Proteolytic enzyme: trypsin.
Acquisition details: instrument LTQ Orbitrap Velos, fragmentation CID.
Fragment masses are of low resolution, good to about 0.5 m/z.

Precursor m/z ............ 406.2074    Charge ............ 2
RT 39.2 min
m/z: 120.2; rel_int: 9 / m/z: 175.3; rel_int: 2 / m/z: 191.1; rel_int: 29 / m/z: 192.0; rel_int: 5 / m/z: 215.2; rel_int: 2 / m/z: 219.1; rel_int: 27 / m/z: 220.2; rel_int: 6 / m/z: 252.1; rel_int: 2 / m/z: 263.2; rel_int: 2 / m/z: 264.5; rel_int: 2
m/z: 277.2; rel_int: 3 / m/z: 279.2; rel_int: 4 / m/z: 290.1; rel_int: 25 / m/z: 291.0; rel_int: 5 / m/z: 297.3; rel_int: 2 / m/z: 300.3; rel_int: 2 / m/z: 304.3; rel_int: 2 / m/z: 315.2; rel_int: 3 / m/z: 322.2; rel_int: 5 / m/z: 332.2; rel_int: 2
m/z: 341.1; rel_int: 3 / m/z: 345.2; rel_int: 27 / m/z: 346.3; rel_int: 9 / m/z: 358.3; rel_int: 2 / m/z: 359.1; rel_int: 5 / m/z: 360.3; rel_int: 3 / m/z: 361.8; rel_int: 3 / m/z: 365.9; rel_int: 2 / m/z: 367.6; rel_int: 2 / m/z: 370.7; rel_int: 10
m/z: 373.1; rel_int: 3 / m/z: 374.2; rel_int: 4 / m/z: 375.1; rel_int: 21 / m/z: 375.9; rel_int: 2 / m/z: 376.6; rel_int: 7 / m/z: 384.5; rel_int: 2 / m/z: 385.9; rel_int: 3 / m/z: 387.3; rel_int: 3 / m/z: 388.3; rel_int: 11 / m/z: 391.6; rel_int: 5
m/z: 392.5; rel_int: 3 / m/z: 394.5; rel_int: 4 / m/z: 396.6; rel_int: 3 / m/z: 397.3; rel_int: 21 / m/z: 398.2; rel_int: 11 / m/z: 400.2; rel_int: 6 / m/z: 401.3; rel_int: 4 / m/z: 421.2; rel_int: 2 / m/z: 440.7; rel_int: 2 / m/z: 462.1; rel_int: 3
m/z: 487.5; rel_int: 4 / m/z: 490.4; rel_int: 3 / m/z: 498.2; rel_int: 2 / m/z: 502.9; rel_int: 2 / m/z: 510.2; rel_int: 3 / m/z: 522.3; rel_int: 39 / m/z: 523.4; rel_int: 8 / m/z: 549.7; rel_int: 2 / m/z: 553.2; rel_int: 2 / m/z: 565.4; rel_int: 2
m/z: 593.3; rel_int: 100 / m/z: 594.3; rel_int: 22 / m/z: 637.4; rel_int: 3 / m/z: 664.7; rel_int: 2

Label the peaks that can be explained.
{"120.2": "immonium F", "175.3": "y1", "191.1": "a2", "219.1": "b2", "290.1": "b3", "322.2": "y2", "370.7": "y6++", "397.3": "prec-H2O++", "490.4": "b5", "522.3": "y4", "523.4": "y4 isotope", "593.3": "y5", "594.3": "y5 isotope", "637.4": "b6"}

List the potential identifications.
AFAISM(ox)R
Est. probability: 95%
Lower-ranked matches: none